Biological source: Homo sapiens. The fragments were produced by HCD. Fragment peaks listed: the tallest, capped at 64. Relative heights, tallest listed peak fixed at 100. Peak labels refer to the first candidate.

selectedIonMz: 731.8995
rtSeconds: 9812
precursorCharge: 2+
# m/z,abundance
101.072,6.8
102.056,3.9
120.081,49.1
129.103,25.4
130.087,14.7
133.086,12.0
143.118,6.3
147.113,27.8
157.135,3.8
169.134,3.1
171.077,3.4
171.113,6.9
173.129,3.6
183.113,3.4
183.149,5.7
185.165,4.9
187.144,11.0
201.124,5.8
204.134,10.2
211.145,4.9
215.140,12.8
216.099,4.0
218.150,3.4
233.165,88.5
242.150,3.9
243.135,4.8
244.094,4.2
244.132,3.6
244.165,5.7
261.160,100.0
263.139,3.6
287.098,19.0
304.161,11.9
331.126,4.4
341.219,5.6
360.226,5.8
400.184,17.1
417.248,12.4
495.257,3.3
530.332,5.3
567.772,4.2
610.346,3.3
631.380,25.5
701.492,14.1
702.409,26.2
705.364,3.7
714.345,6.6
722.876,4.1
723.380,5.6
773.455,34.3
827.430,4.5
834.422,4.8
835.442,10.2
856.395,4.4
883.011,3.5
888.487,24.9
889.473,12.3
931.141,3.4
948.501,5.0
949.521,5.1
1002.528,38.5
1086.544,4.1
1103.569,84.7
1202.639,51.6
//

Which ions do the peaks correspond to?
y2 304.161
y3 417.248
y4 530.332
y5 631.380
y6 702.409
y7 773.455
y8 888.487
y9 1002.528
y10 1103.569
y11 1202.639
b2 261.160
b3 360.226
y10-NH3 1086.544
a2 233.165
prec-NH3++ 723.380
internal VT-CO 173.129
internal VT-H2O 183.113
internal TI-CO 187.144
internal VT 201.124
internal TI 215.140
internal TN 216.099
internal AAT 244.132
internal TND 331.126
imm(E) 102.056
imm(F) 120.081

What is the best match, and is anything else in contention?
LFVTNDAATILRE
Est. probability: 99%
Not ruled out: none

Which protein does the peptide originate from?
T-complex protein 1 subunit theta (CCT8, P50990), residues 63 to 75.

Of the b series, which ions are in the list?
b2 and b3.

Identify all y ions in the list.
y2, y3, y4, y5, y6, y7, y8, y9, y10 and y11.

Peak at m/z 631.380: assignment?
m/z: 631.380 | Ion: y5 | Description: the last 5 residues (TILRE), charge 1+